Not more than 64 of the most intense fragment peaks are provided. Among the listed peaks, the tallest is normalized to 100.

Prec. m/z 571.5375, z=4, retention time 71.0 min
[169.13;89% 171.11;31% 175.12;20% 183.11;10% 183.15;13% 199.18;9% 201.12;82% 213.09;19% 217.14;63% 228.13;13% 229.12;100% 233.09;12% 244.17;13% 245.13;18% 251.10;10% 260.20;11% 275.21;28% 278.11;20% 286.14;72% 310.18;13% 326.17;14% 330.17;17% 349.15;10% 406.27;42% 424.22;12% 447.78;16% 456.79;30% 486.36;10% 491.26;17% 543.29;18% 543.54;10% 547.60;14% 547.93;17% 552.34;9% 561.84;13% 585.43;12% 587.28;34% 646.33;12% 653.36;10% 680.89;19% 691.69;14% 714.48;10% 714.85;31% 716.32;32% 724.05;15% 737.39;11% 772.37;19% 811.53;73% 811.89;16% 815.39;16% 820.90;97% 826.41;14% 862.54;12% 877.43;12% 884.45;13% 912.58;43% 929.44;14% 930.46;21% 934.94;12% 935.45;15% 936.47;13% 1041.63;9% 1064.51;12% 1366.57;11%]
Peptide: IMGLDLPDGGHLTHGFMTDKK
Certainty: fairly confident, 90%
Other contenders: none close
Mods: none
Mass error: +0.9 ppm
Intensity explained: 30%
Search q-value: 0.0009
Precursor neutral mass: 2282.121 Da
Residues whose order the peaks leave open: I1-M2, G3-L4, G9-L12, T13-H14, G15-D19
Fragment assignments:
[169.13;89%(unassigned) 171.11;31%(unassigned) 175.12;20%(unassigned) 183.11;10%(unassigned) 183.15;13%(unassigned) 199.18;9%(unassigned) 201.12;82%(unassigned) 213.09;19%(unassigned) 217.14;63%(a2) 228.13;13%(unassigned) 229.12;100%(unassigned) 233.09;12%(unassigned) 244.17;13%(unassigned) 245.13;18%(b2) 251.10;10%(unassigned) 260.20;11%(unassigned) 275.21;28%(y2) 278.11;20%(unassigned) 286.14;72%(GLD internal) 310.18;13%(unassigned) 326.17;14%(DLP internal) 330.17;17%(unassigned) 349.15;10%(unassigned) 406.27;42%(unassigned) 424.22;12%(unassigned) 447.78;16%(unassigned) 456.79;30%(unassigned) 486.36;10%(unassigned) 491.26;17%(unassigned) 543.29;18%(unassigned) 543.54;10%(unassigned) 547.60;14%(y15^3) 547.93;17%(y15^3 13C) 552.34;9%(unassigned) 561.84;13%(unassigned) 585.43;12%(unassigned) 587.28;34%(unassigned) 646.33;12%(unassigned) 653.36;10%(unassigned) 680.89;19%(unassigned) 691.69;14%(unassigned) 714.48;10%(unassigned) 714.85;31%(y13^2) 716.32;32%(unassigned) 724.05;15%(unassigned) 737.39;11%(unassigned) 772.37;19%(y14^2) 811.53;73%(unassigned) 811.89;16%(y15-H2O^2) 815.39;16%(unassigned) 820.90;97%(y15^2) 826.41;14%(y7) 862.54;12%(unassigned) 877.43;12%(y16^2) 884.45;13%(unassigned) 912.58;43%(unassigned) 929.44;14%(unassigned) 930.46;21%(unassigned) 934.94;12%(y17^2) 935.45;15%(y17^2 13C) 936.47;13%(unassigned) 1041.63;9%(unassigned) 1064.51;12%(y9) 1366.57;11%(unassigned)]
Probable co-eluting peptide: VETPEVLILK (2+), giving b2 229.12, y2 260.20, b3 330.17, y4 486.36, y5 585.43, y6 714.48, y7 811.53, y8 912.58

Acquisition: Cleavage enzyme: trypsin. Spectra from Q Exactive HF-X, fragmentation method HCD.